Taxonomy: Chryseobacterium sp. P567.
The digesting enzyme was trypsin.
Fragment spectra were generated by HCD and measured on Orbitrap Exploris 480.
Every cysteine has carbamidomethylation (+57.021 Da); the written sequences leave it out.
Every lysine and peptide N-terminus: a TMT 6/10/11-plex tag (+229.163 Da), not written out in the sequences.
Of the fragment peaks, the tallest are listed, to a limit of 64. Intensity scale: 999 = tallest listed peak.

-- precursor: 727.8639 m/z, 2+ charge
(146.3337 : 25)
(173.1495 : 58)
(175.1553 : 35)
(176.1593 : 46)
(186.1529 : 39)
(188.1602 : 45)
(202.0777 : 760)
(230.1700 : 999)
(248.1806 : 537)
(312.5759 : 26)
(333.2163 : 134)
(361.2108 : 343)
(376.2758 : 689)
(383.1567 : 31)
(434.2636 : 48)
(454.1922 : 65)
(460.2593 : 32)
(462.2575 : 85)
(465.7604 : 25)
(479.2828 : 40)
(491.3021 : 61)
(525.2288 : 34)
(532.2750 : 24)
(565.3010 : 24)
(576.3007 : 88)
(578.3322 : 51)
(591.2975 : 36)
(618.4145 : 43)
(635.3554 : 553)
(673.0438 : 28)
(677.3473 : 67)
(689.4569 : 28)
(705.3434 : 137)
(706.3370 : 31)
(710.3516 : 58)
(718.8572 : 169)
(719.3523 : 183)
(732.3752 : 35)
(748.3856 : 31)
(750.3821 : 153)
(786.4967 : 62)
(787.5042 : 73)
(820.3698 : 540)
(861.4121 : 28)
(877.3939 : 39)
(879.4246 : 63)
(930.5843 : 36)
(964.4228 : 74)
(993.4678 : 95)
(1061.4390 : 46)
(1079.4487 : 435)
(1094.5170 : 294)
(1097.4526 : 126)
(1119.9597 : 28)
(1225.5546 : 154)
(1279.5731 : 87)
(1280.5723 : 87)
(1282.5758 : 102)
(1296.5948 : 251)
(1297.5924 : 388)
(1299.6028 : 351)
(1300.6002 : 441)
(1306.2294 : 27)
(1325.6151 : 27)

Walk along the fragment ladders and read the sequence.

The precursor's neutral mass is 1453.713 Da, given m/z 727.8639 and charge 2+.

Beginning at water plus a proton (19.018), read the y ions from the C-terminus:
y1 376.2758: +357.2580 = K(+229.16)
y2 491.3021: +115.0263 = D
y3 578.3322: +87.0301 = S
y4 635.3554: +57.0232 = G
y5 750.3821: +115.0267 = D
y6 879.4246: +129.0425 = E
y7 993.4678: +114.0432 = N
y8 1094.5170: +101.0492 = T
The last y ion falls 360.20 short of MH+, which corresponds to M with the terminal +229.16

b-ion series, N-terminus onward, starting at 1.007 (a proton):
b1 361.2108: +360.2035 = M with the terminal +229.16
b2 462.2575: +101.0467 = T
b3 576.3007: +114.0432 = N
b4 705.3434: +129.0427 = E
b5 820.3698: +115.0264 = D
b6 877.3939: +57.0241 = G
b7 964.4228: +87.0289 = S
b8 1079.4487: +115.0259 = D
Spacing between the final b ion and MH+ minus water: 357.26 = K(+229.16)

The peptide MTNEDGSDK is the match, with a theoretical mass of 1453.712 Da.

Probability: 99%
Peak identities: {"whole tag": 230.17, "y1": 376.28, "y4": 635.36, "b5": 820.37, "b8": 1079.45, "b1": 361.21, "y8": 1094.52, "prec-NH3(2+)": 719.35, "prec-H2O(2+)": 718.86, "y5": 750.38, "b4": 705.34, "a1": 333.22, "y7": 993.47, "b3": 576.30, "b2": 462.26, "b7": 964.42, "a4": 677.35, "y6": 879.42, "y2": 491.30, "y3": 578.33, "a2": 434.26, "b8-H2O": 1061.44, "b6": 877.39, "y5-H2O": 732.38, "y6-H2O": 861.41}